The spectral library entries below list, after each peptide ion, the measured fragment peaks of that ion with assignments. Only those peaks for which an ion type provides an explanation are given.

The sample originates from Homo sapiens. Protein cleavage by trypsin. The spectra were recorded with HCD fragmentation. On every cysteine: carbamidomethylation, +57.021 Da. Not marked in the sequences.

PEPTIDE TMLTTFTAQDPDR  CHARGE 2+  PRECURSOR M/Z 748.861
205.101 84 a2+
233.097 84 b2+
387.199 100 y3+
630.273 24 y5+
701.332 30 y6+
802.372 47 y7+
949.435 68 y8+
1050.487 73 y9+
1151.523 70 y10+
ID confidence: confident